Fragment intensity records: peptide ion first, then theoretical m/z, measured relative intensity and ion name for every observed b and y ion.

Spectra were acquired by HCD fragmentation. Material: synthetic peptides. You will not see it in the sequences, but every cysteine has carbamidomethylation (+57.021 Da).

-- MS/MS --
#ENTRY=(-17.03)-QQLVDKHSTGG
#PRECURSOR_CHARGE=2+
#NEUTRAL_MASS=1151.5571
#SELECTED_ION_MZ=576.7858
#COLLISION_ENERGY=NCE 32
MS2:
133.061,6 [y(2)]
234.108,14 [y(3)]
240.098,60 [b(2)]
321.140,5 [y(4)]
351.164,5 [y(7) 2+]
353.182,100 [b(3)]
400.698,24 [y(8) 2+]
416.719,16 [b(7) 2+]
452.250,14 [b(4)]
457.241,23 [y(9) 2+]
458.199,30 [y(5)]
460.235,17 [b(8) 2+]
510.759,9 [b(9) 2+]
521.270,2 [y(10) 2+]
539.270,4 [b(10) 2+]
567.277,7 [b(5)]
586.294,29 [y(6)]
701.321,86 [y(7)]
800.390,42 [y(8)]
832.431,4 [b(7)]
913.474,15 [y(9)]
919.463,11 [b(8)]

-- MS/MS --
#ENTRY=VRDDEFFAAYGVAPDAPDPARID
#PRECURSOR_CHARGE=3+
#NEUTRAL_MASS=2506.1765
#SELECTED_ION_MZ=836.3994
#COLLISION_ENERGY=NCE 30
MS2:
247.129,3 [y(2)]
256.177,1 [b(2)]
286.164,2 [y(5) 2+]
371.204,2 [b(3)]
392.203,9 [y(7) 2+]
403.230,3 [y(3)]
427.722,5 [y(8) 2+]
455.209,9 [b(7) 2+]
486.231,7 [b(4)]
490.727,30 [b(8) 2+]
526.246,25 [b(9) 2+]
533.762,35 [y(10) 2+]
569.280,15 [y(11) 2+]
571.320,100 [y(5)]
607.777,9 [b(10) 2+]
615.273,6 [b(5)]
636.288,24 [b(11) 2+]
685.822,3 [b(12) 2+]
686.347,7 [y(6)]
762.342,11 [b(6)]
783.400,46 [y(7)]
854.437,43 [y(8)]
909.410,14 [b(7)]
911.426,2 [b(17) 2+]
969.464,11 [y(9)]
980.447,24 [b(8)]
1051.484,55 [b(9)]
1066.516,91 [y(10)]
1126.511,1 [y(21) 2+]
1137.553,25 [y(11)]
1187.577,3 [b(22) 2+]
1214.548,13 [b(10)]
1236.622,3 [y(12)]
1271.569,49 [b(11)]
1293.643,9 [y(13)]
1370.638,21 [b(12)]
1441.675,37 [b(13)]
1456.707,2 [y(14)]

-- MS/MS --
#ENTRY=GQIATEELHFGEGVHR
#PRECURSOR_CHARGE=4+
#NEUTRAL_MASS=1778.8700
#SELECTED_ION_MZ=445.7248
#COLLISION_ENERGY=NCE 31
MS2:
156.593,5 [y(2) 2+]
175.119,28 [y(1)]
186.087,100 [b(2)]
234.638,4 [y(4) 2+]
299.171,11 [b(3)]
312.178,24 [y(2)]
313.491,6 [y(8) 3+]
370.208,2 [b(4)]
401.204,9 [y(7) 2+]
411.246,5 [y(3)]
437.214,10 [y(11) 3+]
468.268,29 [y(4)]
469.733,66 [y(8) 2+]
470.897,11 [y(12) 3+]
526.275,28 [y(9) 2+]
590.797,34 [y(10) 2+]
597.310,10 [y(5)]
654.332,72 [y(6)]
655.318,67 [y(11) 2+]
705.842,59 [y(12) 2+]
741.360,43 [y(13) 2+]
801.400,76 [y(7)]
938.459,34 [y(8)]
1051.543,6 [y(9)]
1180.586,2 [y(10)]

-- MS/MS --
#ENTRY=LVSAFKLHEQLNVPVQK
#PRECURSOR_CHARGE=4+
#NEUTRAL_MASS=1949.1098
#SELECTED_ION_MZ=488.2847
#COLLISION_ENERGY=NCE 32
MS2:
147.113,10 [y(1)]
213.160,32 [b(2)]
236.150,33 [y(4) 2+]
275.171,26 [y(2)]
300.192,5 [b(3)]
371.229,3 [b(4)]
374.240,14 [y(3)]
385.217,1 [b(10) 3+]
471.293,100 [y(4)]
513.293,5 [b(9) 2+]
518.297,1 [b(5)]
527.303,1 [y(13) 3+]
570.361,6 [y(5)]
577.322,21 [b(10) 2+]
579.993,1 [y(15) 3+]
633.864,9 [b(11) 2+]
690.885,18 [b(12) 2+]
716.917,3 [y(12) 2+]
790.451,1 [y(13) 2+]
797.488,1 [y(7)]
896.535,4 [b(8)]
1025.578,2 [b(9)]
1054.589,7 [y(9)]

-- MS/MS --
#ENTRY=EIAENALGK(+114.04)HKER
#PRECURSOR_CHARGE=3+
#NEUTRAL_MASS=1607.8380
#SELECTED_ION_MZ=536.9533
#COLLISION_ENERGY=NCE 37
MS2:
175.119,25 [y(1)]
243.134,10 [b(2)]
285.161,3 [y(4) 2+]
304.162,21 [y(2)]
406.230,11 [y(5) 2+]
432.257,29 [y(3)]
434.741,34 [y(6) 2+]
491.283,42 [y(7) 2+]
526.802,47 [y(8) 2+]
569.315,54 [y(4)]
583.823,50 [y(9) 2+]
589.302,3 [b(10) 2+]
648.344,27 [y(10) 2+]
683.863,63 [y(11) 2+]
740.405,2 [y(12) 2+]
811.453,20 [y(5)]
868.475,100 [y(6)]
981.559,40 [y(7)]
1052.596,15 [y(8)]
1166.639,12 [y(9)]

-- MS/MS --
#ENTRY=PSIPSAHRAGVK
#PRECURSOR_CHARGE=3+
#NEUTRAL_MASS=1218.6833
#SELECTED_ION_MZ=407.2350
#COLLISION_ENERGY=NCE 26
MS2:
147.113,5 [y(1)]
185.092,15 [b(2)]
298.176,3 [b(3)]
334.204,1 [y(6) 2+]
369.722,2 [y(7) 2+]
413.238,4 [y(8) 2+]
461.764,100 [y(9) 2+]
487.762,2 [b(10) 2+]
518.307,15 [y(10) 2+]
530.341,1 [y(5)]
537.296,4 [b(11) 2+]
561.823,25 [y(11) 2+]
667.400,2 [y(6)]
738.437,1 [y(7)]
825.469,3 [y(8)]
922.522,5 [y(9)]

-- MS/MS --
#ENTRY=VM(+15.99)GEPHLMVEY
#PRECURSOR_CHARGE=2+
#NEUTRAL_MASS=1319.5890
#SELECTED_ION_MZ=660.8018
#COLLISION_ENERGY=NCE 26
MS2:
182.081,85 [y(1)]
247.111,57 [b(2)]
304.133,8 [b(3)]
311.124,31 [y(2)]
334.147,8 [b(6) 2+]
390.689,30 [b(7) 2+]
410.192,12 [y(3)]
433.175,24 [b(4)]
456.209,52 [b(8) 2+]
505.744,50 [b(9) 2+]
570.265,100 [b(10) 2+]
611.268,12 [y(10) 2+]
667.287,11 [b(6)]
780.371,23 [b(7)]
791.376,4 [y(6)]
888.428,50 [y(7)]
911.411,67 [b(8)]
1010.480,94 [b(9)]
1074.492,94 [y(9)]
1139.522,68 [b(10)]
1221.528,18 [y(10)]

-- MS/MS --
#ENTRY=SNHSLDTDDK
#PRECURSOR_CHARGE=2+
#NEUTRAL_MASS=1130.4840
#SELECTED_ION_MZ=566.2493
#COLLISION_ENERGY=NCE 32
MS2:
147.113,44 [y(1)]
202.082,12 [b(2)]
262.140,100 [y(2)]
339.141,31 [b(3)]
426.173,14 [b(4)]
465.712,89 [y(8) 2+]
478.214,28 [y(4)]
593.241,48 [y(5)]
654.284,25 [b(6)]
706.325,30 [y(6)]
793.357,100 [y(7)]
870.359,22 [b(8)]
930.416,36 [y(8)]

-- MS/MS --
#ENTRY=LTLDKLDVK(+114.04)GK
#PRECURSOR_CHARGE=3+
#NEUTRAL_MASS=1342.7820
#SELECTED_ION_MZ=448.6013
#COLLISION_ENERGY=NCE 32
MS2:
147.113,9 [y(1)]
204.134,34 [y(2)]
215.139,45 [b(2)]
446.272,62 [y(3)]
451.277,56 [y(7) 2+]
508.790,62 [y(8) 2+]
545.341,45 [y(4)]
565.332,65 [y(9) 2+]
570.835,1 [b(9) 2+]
571.345,15 [b(5)]
599.346,2 [b(10) 2+]
615.856,99 [y(10) 2+]
660.367,100 [y(5)]
773.452,95 [y(6)]
799.456,4 [b(7)]
901.547,27 [y(7)]
1016.573,42 [y(8)]